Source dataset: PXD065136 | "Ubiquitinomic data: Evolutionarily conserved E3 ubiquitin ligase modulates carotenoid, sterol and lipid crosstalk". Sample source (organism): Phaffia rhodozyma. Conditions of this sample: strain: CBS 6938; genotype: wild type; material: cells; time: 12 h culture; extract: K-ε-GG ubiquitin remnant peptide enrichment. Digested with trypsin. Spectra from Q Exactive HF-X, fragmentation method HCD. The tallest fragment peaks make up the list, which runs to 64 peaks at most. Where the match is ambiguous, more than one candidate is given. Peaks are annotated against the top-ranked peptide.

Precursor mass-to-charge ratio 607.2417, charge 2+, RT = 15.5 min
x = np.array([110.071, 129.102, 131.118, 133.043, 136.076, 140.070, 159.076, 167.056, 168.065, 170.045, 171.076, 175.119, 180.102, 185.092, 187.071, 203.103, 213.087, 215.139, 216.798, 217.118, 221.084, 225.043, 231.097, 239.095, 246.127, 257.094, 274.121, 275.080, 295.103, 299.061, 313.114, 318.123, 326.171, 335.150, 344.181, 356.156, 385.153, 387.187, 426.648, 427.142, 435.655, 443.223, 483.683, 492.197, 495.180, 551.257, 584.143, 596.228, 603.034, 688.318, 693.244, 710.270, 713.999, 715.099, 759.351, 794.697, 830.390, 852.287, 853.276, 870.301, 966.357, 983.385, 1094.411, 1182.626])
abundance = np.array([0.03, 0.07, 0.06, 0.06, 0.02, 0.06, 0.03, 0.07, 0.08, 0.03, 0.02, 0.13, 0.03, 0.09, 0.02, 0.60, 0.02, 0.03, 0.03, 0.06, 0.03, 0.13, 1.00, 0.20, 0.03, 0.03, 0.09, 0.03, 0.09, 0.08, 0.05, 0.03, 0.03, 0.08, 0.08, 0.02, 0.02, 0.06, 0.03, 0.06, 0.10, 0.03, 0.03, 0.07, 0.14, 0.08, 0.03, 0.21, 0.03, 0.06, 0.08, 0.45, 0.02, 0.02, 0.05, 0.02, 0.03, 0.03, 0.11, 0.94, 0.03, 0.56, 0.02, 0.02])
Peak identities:
175.119 y_1
335.150 y_2
495.180 y_3
596.228 y_4
710.270 y_5
870.301 y_6
435.655 y_6^2
983.385 y_7
492.197 y_7^2
231.097 b_2
344.181 b_3
318.123 y_2-NH3
693.244 y_5-NH3
852.287 y_6-H2O
853.276 y_6-NH3
426.648 y_6-H2O^2
427.142 y_6-NH3^2
966.357 y_7-NH3
483.683 y_7-NH3^2
1094.411 y_8-H2O
213.087 b_2-H2O
326.171 b_3-H2O
203.103 a_2
246.127 internal-IC[Carbamidomethyl]-CO
274.121 internal-IC[Carbamidomethyl]
275.080 internal-C[Carbamidomethyl]N
133.043 immonium C(cam)
Suggested sequence: TEIC[Carbamidomethyl]NTC[Carbamidomethyl]C[Carbamidomethyl]R
Estimated probability: 99%
Monoisotopic mass: 1212.4686 Da
Error: +0.2 ppm
Protein: Pre-mRNA-splicing factor SLT11 (A0A0F7SX95)
Protein positions: 65-73
Observed mass: 1212.469 Da
Stretches of unproven order: T1-E2